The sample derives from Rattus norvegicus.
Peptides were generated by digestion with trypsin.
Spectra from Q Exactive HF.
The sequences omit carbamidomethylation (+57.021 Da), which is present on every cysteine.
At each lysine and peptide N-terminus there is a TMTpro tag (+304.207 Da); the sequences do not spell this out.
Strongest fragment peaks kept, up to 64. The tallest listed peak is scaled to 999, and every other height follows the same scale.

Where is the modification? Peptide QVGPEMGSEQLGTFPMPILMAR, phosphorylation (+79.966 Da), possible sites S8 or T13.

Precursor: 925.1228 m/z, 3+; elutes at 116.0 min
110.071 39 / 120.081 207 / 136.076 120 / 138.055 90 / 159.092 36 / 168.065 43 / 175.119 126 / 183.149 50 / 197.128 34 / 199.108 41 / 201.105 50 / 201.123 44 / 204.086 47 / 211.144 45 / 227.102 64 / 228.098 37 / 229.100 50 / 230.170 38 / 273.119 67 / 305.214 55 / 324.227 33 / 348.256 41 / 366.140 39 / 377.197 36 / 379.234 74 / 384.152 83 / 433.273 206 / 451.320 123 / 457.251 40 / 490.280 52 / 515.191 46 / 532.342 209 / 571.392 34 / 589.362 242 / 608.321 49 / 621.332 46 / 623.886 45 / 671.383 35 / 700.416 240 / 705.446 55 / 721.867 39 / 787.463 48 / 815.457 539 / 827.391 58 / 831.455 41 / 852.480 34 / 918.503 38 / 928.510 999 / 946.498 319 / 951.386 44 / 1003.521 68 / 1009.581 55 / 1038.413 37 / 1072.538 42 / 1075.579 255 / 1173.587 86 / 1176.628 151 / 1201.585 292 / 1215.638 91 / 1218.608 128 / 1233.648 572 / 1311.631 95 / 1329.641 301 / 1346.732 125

Take y10 at 1176.628, y11 at 1233.648 and y12 at 1346.732: this evidence fits S8 and not T13. Answer: S8 (QVGPEMGS[Phospho]EQLGTFPMPILMAR).

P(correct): 0.99
Assigned peaks: {"y1": 175.119, "y3": 377.197, "y4": 490.280, "y6": 700.416, "y7": 831.455, "y8": 928.510, "y9": 1075.579, "y10": 1176.628, "y11": 1233.648, "y12": 1346.732, "b1": 433.273, "b2": 532.342, "b3": 589.362, "b5": 815.457, "b6": 946.498, "b7": 1003.521, "y11-H2O": 1215.638, "y11-H2O(2+)": 608.321, "b8-H3PO4": 1072.538, "b9-H3PO4": 1201.585, "b10-H3PO4": 1329.641, "a5": 787.463, "a6": 918.503, "int(PI-CO)": 183.149, "int(PE-CO)": 199.108, "int(PM-CO)": 201.105, "int(PI)": 211.144, "int(PE)": 227.102, "int(PM)": 229.100, "int(PIL)": 324.227, "immonium F": 120.081, "cleaved tag": 305.214}